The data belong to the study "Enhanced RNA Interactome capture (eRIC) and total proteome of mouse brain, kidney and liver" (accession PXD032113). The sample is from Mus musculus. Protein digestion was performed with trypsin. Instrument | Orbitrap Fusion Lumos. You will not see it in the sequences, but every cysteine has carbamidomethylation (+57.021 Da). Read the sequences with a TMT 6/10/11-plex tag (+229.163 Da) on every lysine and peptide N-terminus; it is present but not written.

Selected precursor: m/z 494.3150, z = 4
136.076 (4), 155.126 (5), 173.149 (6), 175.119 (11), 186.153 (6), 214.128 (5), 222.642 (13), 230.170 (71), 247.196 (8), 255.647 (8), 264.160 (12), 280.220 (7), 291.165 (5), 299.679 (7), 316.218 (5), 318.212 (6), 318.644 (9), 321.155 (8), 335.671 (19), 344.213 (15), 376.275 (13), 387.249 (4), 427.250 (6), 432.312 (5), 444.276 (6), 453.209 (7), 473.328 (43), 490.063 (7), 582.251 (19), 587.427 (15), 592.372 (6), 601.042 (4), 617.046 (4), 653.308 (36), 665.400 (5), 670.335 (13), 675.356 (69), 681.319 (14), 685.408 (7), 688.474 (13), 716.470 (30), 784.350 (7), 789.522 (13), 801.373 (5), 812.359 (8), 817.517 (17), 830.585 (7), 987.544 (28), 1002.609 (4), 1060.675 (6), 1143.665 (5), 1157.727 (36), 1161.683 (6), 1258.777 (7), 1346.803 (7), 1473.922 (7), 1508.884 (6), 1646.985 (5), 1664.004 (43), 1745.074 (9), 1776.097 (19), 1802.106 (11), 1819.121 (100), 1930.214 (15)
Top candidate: KETPTEKPK (99%)
Modifications: only the fixed ones | Bonds covered: 7 of 8 | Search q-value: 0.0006 | Taxon: Mus musculus | Observed mass: 1973.231 Da
What each peak is: y(1) at 376.275; y(2) at 473.328; y(3) at 830.585; y(5) at 1060.675; y(6) at 1157.727; y(7) at 1258.777; b(1) at 587.427; b(2) at 716.470; b(3) at 817.517; y(8)-H2O(2+) at 685.408; a(2) at 688.474; a(3) at 789.522; prec-NH3(4+) at 490.063; whole tag at 230.170